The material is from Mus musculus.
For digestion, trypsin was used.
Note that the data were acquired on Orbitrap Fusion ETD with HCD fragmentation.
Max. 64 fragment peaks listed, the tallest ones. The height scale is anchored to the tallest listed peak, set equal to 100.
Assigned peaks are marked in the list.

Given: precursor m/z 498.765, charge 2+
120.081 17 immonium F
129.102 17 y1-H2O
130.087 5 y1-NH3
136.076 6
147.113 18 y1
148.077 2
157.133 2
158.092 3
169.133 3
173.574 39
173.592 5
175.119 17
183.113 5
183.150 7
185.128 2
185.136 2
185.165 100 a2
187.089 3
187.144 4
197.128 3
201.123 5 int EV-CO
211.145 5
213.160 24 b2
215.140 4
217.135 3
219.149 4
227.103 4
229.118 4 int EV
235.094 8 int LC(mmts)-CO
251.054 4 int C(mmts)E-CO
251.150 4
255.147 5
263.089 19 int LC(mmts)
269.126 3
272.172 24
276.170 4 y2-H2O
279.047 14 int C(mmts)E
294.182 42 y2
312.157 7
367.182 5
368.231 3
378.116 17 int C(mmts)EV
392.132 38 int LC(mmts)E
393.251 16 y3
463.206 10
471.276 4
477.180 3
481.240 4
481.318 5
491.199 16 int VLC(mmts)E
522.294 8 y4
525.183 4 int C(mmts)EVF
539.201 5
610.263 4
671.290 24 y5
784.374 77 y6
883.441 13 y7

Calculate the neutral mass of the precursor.
995.515 Da [(m/z − 1.00728) × 2].

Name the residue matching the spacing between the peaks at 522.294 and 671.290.
A residue mass of 148.997, that of cysteine (C) with methylthio (MMTS) blocking, matches the observed gap of 148.996.

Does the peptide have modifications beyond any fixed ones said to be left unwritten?
Yes: methylthio (MMTS) blocking on C4.

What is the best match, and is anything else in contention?
LVLC(mmts)EVFK [firm, 99%]

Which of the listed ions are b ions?
b2.

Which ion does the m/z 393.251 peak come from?
mz=393.251; ion=y3; description=the last 3 residues (VFK), charge 1+

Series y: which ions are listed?
y1, y2, y3, y4, y5, y6 and y7.

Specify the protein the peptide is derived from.
Glutamine synthetase (Glul, P15105), residues 96 to 103; number of other genes with the same peptide: 2.